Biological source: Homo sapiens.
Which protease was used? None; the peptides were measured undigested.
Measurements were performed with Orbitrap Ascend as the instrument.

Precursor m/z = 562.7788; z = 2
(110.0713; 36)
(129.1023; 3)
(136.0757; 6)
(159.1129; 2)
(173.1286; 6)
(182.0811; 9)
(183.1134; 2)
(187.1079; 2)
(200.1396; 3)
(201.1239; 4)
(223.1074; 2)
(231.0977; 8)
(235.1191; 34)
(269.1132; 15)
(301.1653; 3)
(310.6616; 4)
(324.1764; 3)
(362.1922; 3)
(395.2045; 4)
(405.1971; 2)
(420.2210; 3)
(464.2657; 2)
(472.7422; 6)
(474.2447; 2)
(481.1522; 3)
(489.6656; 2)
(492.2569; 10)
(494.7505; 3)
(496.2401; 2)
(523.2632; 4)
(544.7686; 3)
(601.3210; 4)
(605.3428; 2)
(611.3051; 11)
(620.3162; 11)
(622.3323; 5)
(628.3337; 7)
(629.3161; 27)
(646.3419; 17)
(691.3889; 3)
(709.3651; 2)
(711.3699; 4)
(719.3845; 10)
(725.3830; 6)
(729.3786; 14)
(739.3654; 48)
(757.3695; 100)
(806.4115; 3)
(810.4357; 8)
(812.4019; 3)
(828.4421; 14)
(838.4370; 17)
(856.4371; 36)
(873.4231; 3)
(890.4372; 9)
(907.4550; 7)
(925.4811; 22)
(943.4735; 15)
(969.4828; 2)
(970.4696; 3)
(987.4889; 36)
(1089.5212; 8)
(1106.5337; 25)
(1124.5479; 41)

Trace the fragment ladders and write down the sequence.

The precursor's neutral mass is 1123.543 Da, given m/z 562.7788 and charge 2+.

y-ion ladder, read starting at the C-terminus, from H2O plus a proton (19.018):
y1 182.0811: +163.0633 = Y
y2 269.1132: +87.0321 = S
y4 496.2401: +227.1269 = a gap (could be A + R, or L/I + N, or Q + V, in either order)
y? 890.4372: +394.1971 = an unresolved gap
y? 987.4889: +97.0517 = P
MH+ minus the last y ion: 137.06 = H

b series read N-terminus first; origin at a proton (1.007):
b2 235.1191: +234.1118 = a gap (could be A + Y, or F + S, or H + P, in either order)
b? 492.2569: +257.1378 = a gap (could be E + K, or R + T, in either order)
b? 629.3161: +137.0592 = H
b? 757.3695: +128.0534 = Q
b? 856.4371: +99.0676 = V
b? 943.4735: +87.0364 = S
From the final b ion to the full peptide (MH+, water subtracted): 163.07 = Y

Putting the steps together: HP[gap 257.1378]HQVSY. This is not a full sequence.

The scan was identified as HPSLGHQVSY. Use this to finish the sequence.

SLG accounts for the 257.1378 gap (calc. 257.138).
The whole peptide comes to 1123.541 Da, against 1123.543 measured.

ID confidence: 99%
Ion assignments:
* 110.0713 = immonium H
* 136.0757 = immonium Y
* 159.1129 = int VS-CO
* 173.1286 = int SL-CO
* 182.0811 = y(1)
* 183.1134 = int SL-H2O
* 187.1079 = int VS
* 201.1239 = int SL
* 235.1191 = b(2)
* 269.1132 = y(2)
* 395.2045 = int SLGH
* 474.2447 = b(5)-H2O
* 492.2569 = b(5)
* 496.2401 = y(4)
* 601.3210 = a(6)
* 611.3051 = b(6)-H2O
* 620.3162 = int PSLGHQ
* 629.3161 = b(6)
* 729.3786 = a(7)
* 739.3654 = b(7)-H2O
* 757.3695 = b(7)
* 828.4421 = a(8)
* 838.4370 = b(8)-H2O
* 856.4371 = b(8)
* 890.4372 = y(8)
* 943.4735 = b(9)
* 969.4828 = y(9)-H2O
* 970.4696 = y(9)-NH3
* 987.4889 = y(9)
* 1124.5479 = prec